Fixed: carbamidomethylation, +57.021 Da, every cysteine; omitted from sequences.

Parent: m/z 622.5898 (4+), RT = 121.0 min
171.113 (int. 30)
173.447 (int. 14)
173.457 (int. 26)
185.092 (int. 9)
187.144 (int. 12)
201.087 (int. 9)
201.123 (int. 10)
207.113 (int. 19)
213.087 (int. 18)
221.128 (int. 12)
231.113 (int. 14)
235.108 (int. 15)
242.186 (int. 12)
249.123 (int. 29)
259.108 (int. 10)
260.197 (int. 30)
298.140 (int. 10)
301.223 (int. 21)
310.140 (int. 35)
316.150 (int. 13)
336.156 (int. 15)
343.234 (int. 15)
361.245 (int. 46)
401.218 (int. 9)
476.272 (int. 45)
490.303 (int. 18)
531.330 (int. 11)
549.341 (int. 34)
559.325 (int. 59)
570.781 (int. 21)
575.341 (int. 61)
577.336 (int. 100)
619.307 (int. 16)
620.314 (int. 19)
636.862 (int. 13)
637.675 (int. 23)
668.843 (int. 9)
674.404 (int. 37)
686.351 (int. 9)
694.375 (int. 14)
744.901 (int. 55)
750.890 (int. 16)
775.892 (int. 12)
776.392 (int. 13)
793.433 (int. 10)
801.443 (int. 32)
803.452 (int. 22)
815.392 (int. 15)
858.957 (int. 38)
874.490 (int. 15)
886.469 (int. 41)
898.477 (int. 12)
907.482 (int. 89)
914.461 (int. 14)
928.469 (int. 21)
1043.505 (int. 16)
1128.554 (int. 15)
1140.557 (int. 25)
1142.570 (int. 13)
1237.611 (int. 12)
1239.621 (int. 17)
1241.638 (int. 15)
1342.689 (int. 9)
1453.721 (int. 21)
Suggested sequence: KITFSPPDITDREIAEVVDTLK (high)
Calculated mass: 2486.3268 Da | Error: +1.3 ppm | Matched intensity: 63% | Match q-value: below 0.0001 | Organism: Fusobacterium nucleatum | Residues whose order the peaks leave open: K1-I2, R12-E13, L21-K22
Annotated peaks: 185.092 int(SP), 201.087 int(AE), 207.113 int(FS-CO), 213.087 int(PD), 221.128 int(TF-CO), 231.113 int(TF-H2O), 235.108 int(FS), 242.186 b(2), 249.123 int(TF), 260.197 y(2), 298.140 int(VDT-H2O), 310.140 int(PPD), 316.150 int(VDT), 336.156 int(TFS), 343.234 b(3), 361.245 y(3), 476.272 y(4), 490.303 b(4), 549.341 a(5), 559.325 b(5)-H2O, 575.341 y(5), 577.336 b(5), 636.862 y(11)²⁺, 637.675 y(17)³⁺, 674.404 y(6), 694.375 y(12)²⁺, 744.901 y(13)²⁺, 750.890 b(13)²⁺, 801.443 y(14)²⁺, 803.452 y(7), 858.957 y(15)²⁺, 874.490 y(8), 886.469 b(8)

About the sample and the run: Organism(s): Fusobacterium nucleatum subsp. nucleatum ATCC 23726. Conditions of this sample: strain: ATCC 23726; material: cells; genome: NZ_CP028109.1. For digestion, trypsin was used. The measurements used Orbitrap Fusion as the mass spectrometer and HCD for fragmentation.